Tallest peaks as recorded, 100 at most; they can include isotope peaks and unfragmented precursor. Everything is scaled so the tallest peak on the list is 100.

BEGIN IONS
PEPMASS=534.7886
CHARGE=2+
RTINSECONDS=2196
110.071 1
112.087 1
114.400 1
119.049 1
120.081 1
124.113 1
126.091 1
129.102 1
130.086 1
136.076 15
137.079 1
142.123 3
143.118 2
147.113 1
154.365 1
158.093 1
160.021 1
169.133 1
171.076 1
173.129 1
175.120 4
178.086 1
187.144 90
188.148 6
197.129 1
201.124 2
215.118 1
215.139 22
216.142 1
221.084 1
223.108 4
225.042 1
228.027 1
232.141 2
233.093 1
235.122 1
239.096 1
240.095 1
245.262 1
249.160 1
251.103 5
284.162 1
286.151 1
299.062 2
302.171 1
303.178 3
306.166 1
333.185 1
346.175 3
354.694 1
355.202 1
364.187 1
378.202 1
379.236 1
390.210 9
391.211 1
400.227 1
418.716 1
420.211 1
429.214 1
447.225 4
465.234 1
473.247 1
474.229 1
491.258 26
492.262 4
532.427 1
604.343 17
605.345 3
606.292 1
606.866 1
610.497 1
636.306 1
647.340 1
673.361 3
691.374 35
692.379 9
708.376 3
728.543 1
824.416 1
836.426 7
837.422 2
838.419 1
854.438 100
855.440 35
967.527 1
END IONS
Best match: TIYSLTSAGR
How sure: 0.99
Mods: none
Explained intensity: 92%
Explained peaks: 175.12 = y1; 232.14 = y2; 303.18 = y3; 390.21 = y4; 491.26 = y5; 604.34 = y6; 691.37 = y7; 854.44 = y8; 967.53 = y9; 215.14 = b2; 378.20 = b3; 465.23 = b4; 158.09 = y1-NH3; 286.15 = y3-NH3; 473.25 = y5-H2O; 474.23 = y5-NH3; 673.36 = y7-H2O; 836.43 = y8-H2O; 418.72 = y8-H2O(2+); 197.13 = b2-H2O; 447.23 = b4-H2O; 187.14 = a2; 173.13 = int SL-CO; 201.12 = int SL; 223.11 = int YS-CO; 233.09 = int YS-H2O; 251.10 = int YS; 284.16 = int SLT-H2O; 302.17 = int SLT; 346.18 = int IYS-H2O; 364.19 = int IYS; 112.09 = immonium R-NH3; 136.08 = immonium Y; 137.08 = immonium Y M+1; 188.15 = a2 M+1; 216.14 = b2 M+1; 391.21 = y4 M+1; 492.26 = y5 M+1; 605.35 = y6 M+1; 692.38 = y7 M+1; 837.42 = y8-H2O M+1; 838.42 = y8-H2O M+2; 855.44 = y8 M+1

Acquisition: The sample material stems from Homo sapiens. The technique used to fragment the peptides was HCD.